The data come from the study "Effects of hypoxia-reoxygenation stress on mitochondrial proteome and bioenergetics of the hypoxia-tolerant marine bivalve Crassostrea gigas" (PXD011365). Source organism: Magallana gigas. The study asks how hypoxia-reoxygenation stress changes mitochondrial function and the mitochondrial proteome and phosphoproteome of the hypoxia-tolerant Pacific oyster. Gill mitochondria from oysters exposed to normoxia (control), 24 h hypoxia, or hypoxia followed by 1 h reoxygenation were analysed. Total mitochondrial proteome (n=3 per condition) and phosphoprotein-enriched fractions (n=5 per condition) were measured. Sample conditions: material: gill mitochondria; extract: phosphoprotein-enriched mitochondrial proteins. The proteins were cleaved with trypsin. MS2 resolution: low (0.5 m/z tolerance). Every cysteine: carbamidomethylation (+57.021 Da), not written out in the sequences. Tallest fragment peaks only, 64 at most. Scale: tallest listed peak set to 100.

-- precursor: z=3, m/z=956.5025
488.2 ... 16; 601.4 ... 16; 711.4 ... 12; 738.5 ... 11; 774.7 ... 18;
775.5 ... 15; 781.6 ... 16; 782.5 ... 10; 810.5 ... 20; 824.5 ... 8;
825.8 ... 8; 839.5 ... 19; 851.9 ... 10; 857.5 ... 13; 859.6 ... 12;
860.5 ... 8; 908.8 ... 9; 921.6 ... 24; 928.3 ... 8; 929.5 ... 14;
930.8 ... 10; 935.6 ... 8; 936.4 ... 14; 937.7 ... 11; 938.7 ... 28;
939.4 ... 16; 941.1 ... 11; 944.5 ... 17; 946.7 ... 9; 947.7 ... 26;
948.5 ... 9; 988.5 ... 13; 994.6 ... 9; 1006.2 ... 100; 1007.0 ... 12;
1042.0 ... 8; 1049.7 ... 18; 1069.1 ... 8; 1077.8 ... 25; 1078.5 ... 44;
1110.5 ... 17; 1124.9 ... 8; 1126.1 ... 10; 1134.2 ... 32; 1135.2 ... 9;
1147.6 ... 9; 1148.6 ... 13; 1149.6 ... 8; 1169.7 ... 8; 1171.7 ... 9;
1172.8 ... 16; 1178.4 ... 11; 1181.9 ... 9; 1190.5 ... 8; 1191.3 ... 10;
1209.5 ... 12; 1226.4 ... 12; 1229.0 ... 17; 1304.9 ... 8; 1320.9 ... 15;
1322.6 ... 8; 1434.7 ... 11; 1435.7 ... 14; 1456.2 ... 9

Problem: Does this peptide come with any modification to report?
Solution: No reportable modification.

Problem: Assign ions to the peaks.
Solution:
m/z 488.2: y5+
m/z 601.4: y6+
m/z 810.5: y8-H2O+
m/z 839.5: b9-H2O+
m/z 857.5: b9+
m/z 859.6: y15++
m/z 936.4: b10-H2O+
m/z 988.5: y9+
m/z 1006.2: y18++
m/z 1049.7: y19++
m/z 1077.8: b20++
m/z 1078.5: y20++
m/z 1124.9: b21-H2O++
m/z 1134.2: b21++
m/z 1148.6: y10+
m/z 1149.6: y10+ M+1
m/z 1178.4: y22++
m/z 1226.4: b23++
m/z 1229.0: y23++
m/z 1320.9: y25++

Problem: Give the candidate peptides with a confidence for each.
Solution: VQLATSIGSPPVSLLQQCCNILAQGGR, probability 99%

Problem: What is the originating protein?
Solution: General vesicular transport factor p115 (A0A8W8IZE3), residues 466 to 492 (other genes whose proteins hold it: 1).